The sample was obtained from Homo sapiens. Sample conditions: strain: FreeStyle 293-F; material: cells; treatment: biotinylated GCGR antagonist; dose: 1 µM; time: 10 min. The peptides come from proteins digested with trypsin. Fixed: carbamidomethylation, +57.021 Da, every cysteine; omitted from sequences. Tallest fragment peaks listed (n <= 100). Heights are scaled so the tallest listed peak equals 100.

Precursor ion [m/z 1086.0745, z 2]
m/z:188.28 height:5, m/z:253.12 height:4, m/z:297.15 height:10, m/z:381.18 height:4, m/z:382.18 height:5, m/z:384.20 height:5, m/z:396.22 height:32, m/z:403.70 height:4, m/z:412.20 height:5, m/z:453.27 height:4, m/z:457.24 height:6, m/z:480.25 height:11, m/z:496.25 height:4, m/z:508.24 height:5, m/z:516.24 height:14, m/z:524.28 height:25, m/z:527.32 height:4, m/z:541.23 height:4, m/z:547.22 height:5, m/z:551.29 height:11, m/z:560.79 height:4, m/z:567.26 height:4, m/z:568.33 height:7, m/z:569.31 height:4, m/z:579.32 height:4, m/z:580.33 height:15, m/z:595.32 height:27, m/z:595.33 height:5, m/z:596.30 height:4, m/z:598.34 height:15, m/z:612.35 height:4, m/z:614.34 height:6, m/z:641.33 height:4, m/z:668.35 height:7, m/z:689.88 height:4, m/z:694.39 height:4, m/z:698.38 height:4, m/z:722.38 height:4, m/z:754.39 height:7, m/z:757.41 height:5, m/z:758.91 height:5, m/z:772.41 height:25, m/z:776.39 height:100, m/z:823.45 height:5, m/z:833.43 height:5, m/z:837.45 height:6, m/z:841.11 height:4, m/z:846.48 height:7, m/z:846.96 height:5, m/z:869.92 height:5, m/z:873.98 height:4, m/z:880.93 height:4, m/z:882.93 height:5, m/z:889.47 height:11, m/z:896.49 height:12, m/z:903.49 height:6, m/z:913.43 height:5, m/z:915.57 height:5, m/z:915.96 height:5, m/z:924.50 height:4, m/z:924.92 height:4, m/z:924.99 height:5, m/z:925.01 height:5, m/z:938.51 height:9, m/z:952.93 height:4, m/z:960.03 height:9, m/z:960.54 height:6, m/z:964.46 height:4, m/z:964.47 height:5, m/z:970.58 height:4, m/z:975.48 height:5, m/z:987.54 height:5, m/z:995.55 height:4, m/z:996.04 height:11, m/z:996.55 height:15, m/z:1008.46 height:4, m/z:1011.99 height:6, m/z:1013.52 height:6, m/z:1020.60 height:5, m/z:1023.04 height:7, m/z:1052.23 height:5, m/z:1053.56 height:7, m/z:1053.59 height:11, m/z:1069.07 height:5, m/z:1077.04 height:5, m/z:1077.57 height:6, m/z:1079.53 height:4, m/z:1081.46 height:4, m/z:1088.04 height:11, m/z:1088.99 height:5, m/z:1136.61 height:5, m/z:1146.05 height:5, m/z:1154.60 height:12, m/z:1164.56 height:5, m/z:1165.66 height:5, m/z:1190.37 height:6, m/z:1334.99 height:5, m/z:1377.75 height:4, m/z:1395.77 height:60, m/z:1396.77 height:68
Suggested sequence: HFVTISSPLATQIPQAVGAAY
Posterior probability: 99%
Modifications: none
Calculated mass: 2170.1423 Da
Bond coverage: 13 of 20
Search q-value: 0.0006
Protein's organism: Homo sapiens
Neutral mass: 2170.134 Da
Peptide ends: one end was not made by the enzyme
Fragment ions:
776.39 y8+
1396.77 b13+ isotope
1395.77 b13+
396.22 int. PQAV
524.28 int. PQAVGA
772.41 b7+
580.33 b5-H2O+
598.34 b5+
1154.60 b11+
480.25 y5+
551.29 y6+
889.47 y9+
960.03 b19++
1053.56 b10+
754.39 b7-H2O+
846.48 b16++
837.45 b16-H2O++
1077.57 precursor-NH3++
925.01 b18++ isotope
384.20 b3+
1136.61 b11-H2O+
381.18 y4+
689.88 b13-NH3++
253.12 y2+
995.55 b20++
698.38 b13++
924.50 b18++
1377.75 b13-H2O+